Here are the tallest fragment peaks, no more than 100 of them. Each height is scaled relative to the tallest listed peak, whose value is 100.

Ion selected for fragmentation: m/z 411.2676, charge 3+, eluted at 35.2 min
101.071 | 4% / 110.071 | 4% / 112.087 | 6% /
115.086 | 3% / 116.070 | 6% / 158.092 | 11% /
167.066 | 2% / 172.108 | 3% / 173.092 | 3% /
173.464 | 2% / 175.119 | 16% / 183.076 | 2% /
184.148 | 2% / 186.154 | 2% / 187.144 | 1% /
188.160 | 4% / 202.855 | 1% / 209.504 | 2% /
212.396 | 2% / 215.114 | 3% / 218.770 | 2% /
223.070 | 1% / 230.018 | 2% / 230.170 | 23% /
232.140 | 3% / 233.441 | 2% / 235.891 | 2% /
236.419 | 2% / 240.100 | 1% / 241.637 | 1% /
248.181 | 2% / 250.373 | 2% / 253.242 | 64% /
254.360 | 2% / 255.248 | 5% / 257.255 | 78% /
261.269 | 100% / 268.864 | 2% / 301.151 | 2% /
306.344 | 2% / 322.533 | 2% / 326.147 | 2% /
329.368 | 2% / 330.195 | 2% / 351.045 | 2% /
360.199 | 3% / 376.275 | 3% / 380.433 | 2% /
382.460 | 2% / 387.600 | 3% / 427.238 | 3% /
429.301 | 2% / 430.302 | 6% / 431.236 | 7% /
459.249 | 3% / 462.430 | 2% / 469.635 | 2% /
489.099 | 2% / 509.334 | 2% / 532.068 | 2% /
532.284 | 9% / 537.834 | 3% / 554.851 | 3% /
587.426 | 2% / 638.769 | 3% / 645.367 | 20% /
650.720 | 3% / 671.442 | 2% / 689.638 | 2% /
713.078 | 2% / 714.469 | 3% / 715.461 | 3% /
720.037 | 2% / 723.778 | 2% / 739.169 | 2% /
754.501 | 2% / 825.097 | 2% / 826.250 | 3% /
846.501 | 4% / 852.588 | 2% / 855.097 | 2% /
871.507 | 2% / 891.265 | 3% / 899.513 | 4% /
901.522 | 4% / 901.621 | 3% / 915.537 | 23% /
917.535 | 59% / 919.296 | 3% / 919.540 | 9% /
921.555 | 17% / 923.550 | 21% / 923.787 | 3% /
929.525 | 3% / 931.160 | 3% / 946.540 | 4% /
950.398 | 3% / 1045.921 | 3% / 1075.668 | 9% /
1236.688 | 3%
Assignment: [TMT6plex]-K[TMT6plex]LTAQGR
Conf.: 90%
Theoretical neutral mass: 1230.7814 Da; Matched intensity: 16%; Backbone bonds with an ion: 6 of 6; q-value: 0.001; From protein: Small ribosomal subunit protein eS19 (MGAL_10B044516, A0A8B6HL62); Protein positions: 122-128; Taxon: Mytilus galloprovincialis; Stretches of unproven order: none
Fragment annotation: 175.119 is y1; 232.140 is y2; 360.199 is y3; 431.236 is y4; 532.284 is y5; 645.367 is y6; 587.426 is b1; 158.092 is y1-17; 215.114 is y2-17; 101.071 is imm(Q); 112.087 is imm(R-17); 230.170 is whole tag

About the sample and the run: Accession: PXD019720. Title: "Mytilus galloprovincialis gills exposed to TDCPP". Organism of origin: Mytilus galloprovincialis. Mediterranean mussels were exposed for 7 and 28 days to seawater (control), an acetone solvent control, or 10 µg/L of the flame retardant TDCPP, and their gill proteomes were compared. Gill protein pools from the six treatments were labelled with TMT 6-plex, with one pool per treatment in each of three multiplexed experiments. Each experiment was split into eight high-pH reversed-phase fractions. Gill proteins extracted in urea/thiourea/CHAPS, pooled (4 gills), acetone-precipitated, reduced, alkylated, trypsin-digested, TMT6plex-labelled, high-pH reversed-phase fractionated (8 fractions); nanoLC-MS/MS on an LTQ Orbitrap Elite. Sample details: run type: fraction series; material: gills; mixed conditions: control, solvent control (acetone) and TDCPP 10 µg/L at 7 and 28 days; extract: high pH reversed-phase peptide fraction; fraction: fraction 8. Proteins were digested with trypsin. Mass spectrometer used: LTQ Orbitrap Elite.